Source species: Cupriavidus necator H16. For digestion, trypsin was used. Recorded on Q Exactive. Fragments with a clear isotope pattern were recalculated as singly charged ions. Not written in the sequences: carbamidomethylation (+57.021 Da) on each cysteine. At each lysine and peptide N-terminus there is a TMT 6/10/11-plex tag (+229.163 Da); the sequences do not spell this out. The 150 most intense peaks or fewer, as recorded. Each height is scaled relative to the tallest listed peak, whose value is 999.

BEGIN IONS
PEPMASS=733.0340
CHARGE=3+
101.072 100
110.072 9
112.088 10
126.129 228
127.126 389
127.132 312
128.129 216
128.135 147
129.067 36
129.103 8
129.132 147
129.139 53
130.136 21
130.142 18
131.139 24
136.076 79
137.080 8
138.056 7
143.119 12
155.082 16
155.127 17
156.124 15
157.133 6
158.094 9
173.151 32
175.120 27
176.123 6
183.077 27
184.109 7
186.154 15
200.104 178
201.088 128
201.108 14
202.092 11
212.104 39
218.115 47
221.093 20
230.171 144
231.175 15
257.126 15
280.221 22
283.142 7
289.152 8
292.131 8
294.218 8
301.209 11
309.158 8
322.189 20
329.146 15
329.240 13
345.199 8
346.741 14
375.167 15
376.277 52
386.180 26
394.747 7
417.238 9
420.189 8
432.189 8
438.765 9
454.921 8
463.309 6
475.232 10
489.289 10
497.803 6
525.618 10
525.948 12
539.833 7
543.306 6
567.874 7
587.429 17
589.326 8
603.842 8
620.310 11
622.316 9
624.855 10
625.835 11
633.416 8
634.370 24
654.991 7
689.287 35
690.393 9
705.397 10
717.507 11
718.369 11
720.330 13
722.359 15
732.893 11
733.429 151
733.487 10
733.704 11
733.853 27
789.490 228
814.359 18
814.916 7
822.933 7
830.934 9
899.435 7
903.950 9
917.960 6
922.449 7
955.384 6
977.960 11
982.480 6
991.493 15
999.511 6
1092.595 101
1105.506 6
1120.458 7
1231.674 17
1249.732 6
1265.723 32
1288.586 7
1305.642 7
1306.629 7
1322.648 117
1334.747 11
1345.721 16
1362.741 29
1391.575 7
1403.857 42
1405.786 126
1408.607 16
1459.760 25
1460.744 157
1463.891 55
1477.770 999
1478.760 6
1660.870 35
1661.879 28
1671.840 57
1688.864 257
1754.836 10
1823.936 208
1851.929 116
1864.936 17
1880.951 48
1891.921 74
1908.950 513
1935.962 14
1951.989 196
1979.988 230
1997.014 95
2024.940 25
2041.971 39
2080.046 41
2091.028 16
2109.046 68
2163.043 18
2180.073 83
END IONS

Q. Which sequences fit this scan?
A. KSDSTDRNDPNYGAQA
Confidence: 99%
Other contenders: nothing close

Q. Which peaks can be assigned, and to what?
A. b9 (1477.770), b13 (1908.950), reporter (127.126), reporter (127.132), b11 (1688.864), b14 (1979.988), reporter (126.129), b3 (789.490), reporter (128.129), a12 (1823.936), a14 (1951.989), y2-H2O (200.104), b9-NH3 (1460.744), reporter (129.132), reporter (128.135), whole tag (230.171), y2-NH3 (201.088), b12 (1851.929), b6 (1092.595), imm. Q (101.072), imm. Y (136.076), b13-NH3 (1891.921), b11-NH3 (1671.840), reporter (129.139), a13 (1880.951), y2 (218.115), int(PN) (212.104), int(GA) (129.067), a11 (1660.870), b8 (1362.741), a11 iso1 (1661.879), int(DRN) (386.180), b9-H2O (1459.760), reporter (131.139), reporter (130.136), int(YG) (221.093), reporter (130.142), b1 (587.429), b7-NH3 (1231.674), b8-NH3 (1345.721), b15-NH3 (2091.028), y13 (1408.607), int(GAQ) (257.126), int(PNY) (375.167), whole tag iso1 (231.175), y4-NH3 (329.146), y2-H2O iso1 (201.108), y7 (720.330), y2-NH3 iso1 (202.092), a8 (1334.747), imm. R-NH3 (112.088), b5^2 (489.289), b7^2 (624.855), b4^2 (438.765), y3 (289.152), imm. Y iso1 (137.080), b1^2 (294.218), int(YGA) (292.131), int(YGAQ) (420.189), int(PNYG) (432.189), int(PN-CO) (184.109), y13-NH3 (1391.575), y10 (1105.506), b12-NH3^2 (917.960)

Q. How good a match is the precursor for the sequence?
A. Compared with the calculated m/z (733.0344), the error amounts to -0.5 ppm.

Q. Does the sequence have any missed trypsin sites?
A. missed=2; after K1 and R7.